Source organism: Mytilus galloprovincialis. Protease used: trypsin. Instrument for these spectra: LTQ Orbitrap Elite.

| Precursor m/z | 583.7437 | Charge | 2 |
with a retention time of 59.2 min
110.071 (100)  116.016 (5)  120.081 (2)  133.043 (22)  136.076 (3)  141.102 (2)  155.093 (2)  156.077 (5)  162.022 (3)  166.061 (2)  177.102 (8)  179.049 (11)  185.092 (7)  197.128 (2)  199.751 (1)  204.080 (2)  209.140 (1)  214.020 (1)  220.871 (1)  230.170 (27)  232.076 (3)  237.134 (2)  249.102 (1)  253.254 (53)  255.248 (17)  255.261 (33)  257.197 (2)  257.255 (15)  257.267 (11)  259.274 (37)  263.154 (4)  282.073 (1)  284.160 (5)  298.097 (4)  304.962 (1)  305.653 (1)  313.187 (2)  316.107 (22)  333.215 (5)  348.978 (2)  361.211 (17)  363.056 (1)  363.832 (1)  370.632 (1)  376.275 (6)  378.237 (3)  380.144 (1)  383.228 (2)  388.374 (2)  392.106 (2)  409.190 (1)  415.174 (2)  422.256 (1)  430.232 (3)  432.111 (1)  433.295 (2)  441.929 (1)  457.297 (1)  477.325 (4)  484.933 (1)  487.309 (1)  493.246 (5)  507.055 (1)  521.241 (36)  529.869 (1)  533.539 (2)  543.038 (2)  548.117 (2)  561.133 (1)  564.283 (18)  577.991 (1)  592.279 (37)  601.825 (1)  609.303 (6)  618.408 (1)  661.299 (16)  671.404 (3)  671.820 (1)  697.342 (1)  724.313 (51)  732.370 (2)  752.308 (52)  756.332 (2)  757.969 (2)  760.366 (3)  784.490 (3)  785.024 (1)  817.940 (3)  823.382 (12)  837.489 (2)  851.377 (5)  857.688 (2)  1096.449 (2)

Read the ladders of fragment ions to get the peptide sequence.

Given a precursor m/z of 583.7437 and a charge of 2+, the neutral mass equals 1165.473 Da.

Here is the y series, read from the C-terminus and starting from water plus a proton (19.018):
y1 179.049: +160.031 = C(+57.02)
y2 316.107: +137.058 = H
y3 415.174: +99.067 = V
Beyond the last y ion, up to the whole peptide (MH+): 751.31 = residues not identified by this step

b series from the N-terminal end, starting value H+ (1.007):
b1 361.211: +360.204 = M with the terminal +229.16
b2 521.241: +160.030 = C(+57.02)
b3 592.279: +71.038 = A
b4 752.308: +160.029 = C(+57.02)
b5 851.377: +99.069 = V
From: last b ion; to: whole peptide (MH+ - H2O); difference: 297.09 = a gap consistent with C(+57.02) + H

The sequence assigned to this spectrum is (tmt)-MC(cam)AC(cam)VHC(cam), and its computed mass is 1165.470 Da.

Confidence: 95%
Peaks accounted for:
ion	m/z
imm H	110.071
imm C(cam)	133.043
y1	179.049
int. C(cam)A-CO	204.080
int. VH-CO	209.140
cleaved tag	230.170
int. C(cam)A	232.076
int. VH	237.134
y2-H2O	298.097
y2	316.107
a1	333.215
b1	361.211
int. C(cam)AC(cam)	392.106
y3	415.174
a2	493.246
b2	521.241
a3	564.283
b3	592.279
a4	724.313
b4	752.308
a5	823.382
b5	851.377